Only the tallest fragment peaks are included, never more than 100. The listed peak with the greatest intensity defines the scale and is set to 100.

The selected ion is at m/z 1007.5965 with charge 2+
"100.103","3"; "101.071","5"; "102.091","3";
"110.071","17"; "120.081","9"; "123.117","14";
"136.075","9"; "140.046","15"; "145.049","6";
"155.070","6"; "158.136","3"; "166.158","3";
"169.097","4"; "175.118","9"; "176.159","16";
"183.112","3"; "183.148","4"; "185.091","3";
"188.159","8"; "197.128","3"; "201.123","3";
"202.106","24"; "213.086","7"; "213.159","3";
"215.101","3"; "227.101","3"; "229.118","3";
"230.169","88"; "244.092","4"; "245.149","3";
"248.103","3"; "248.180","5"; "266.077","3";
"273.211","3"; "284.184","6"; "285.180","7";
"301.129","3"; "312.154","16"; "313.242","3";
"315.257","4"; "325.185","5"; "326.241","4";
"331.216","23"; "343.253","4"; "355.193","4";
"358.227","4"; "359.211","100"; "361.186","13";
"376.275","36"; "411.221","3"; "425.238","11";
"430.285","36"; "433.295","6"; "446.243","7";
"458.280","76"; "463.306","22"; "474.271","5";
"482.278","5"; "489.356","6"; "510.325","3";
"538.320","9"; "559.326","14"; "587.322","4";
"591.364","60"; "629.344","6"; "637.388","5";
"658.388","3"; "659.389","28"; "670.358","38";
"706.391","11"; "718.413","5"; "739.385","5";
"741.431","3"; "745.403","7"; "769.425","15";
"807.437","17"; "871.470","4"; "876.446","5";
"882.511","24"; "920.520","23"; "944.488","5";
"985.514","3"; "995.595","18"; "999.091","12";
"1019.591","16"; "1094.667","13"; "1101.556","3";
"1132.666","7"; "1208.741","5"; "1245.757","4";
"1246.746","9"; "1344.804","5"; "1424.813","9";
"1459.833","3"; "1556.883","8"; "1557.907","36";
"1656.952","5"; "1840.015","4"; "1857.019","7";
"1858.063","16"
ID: [+229.1629]-EVPDVLIVLTDGASK[+229.1629] [confident, 99%]
PTMs: a TMT 6/10/11-plex tag on the N-terminus and a TMT 6/10/11-plex tag on K15
Molecular formula: C85[13C]8H158N18[15N]2O28
Calculated mass: 2013.1764 Da
Precursor error: +1.0 ppm
Matched intensity: 59%
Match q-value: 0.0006
Protein: VWFA domain-containing protein (NEMVEDRAFT_v1g38294, A7RM81)
Location: 105-119
Taxon: Nematostella vectensis
Order not shown by the fragments: P3-D4, G12-A13
Fragment annotation: 359.211 -> b1; 230.169 -> whole tag; 458.280 -> b2; 591.364 -> y4; 670.358 -> b4; 430.285 -> a2; 376.275 -> y1; 882.511 -> b6; 920.520 -> y7; 331.216 -> a1; 463.306 -> y2; 995.595 -> b7; 807.437 -> y6; 312.154 -> internal VPD; 1019.591 -> y8; 769.425 -> b5; 1094.667 -> b8; 706.391 -> y5; 425.238 -> internal PDVL; 538.320 -> internal PDVLI; 1132.666 -> y9; 213.086 -> internal PD; 637.388 -> internal PDVLIV; 1245.757 -> y10; 326.241 -> internal VLI; 244.092 -> internal DGA; 185.091 -> internal PD-CO; 197.128 -> internal VP; 213.159 -> internal VL; 741.431 -> a5; 411.221 -> internal VPDV; 215.101 -> internal DV

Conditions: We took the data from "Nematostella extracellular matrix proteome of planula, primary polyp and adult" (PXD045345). Source species: Nematostella vectensis. Digestion was done with trypsin. The instrument used was Q Exactive.